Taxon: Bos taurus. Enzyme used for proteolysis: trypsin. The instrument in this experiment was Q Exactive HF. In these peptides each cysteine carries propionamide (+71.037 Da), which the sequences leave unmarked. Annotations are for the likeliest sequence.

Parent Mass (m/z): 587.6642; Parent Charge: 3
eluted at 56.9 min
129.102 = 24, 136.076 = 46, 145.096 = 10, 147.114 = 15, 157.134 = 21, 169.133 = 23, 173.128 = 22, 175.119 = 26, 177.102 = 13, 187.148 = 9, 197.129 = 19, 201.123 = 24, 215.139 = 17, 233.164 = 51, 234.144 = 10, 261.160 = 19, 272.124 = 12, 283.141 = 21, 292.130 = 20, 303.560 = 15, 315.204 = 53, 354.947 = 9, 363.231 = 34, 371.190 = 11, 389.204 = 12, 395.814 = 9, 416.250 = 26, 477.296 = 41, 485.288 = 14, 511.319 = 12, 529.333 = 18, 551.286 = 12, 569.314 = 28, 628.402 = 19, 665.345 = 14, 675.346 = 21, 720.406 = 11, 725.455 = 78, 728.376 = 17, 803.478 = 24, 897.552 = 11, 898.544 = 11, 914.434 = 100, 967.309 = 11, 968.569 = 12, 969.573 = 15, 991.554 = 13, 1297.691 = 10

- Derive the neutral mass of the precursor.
  The calculation (m/z − 1.00728) × 3 returns 1759.971 Da.

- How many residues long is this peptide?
  Peptide length = 17 residues.

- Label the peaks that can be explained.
  129.102 [y1-H2O+], 136.076 [imm Y], 147.114 [y1+], 173.128 [a2+], 201.123 [b2+], 315.204 [y3+], 363.231 [y7++], 371.190 [b4-H2O+], 389.204 [b4+], 416.250 [y4+], 511.319 [y5-H2O+], 529.333 [y5+], 628.402 [y6+], 665.345 [b6+], 725.455 [y7+], 897.552 [y9+], 968.569 [y10+]

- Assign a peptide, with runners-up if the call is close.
  1. ISSTLYQATAPVLTPAK 99%

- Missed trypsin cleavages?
  The peptide contains none.

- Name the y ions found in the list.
  y1, y3, y4, y5, y6, y7, y9 and y10.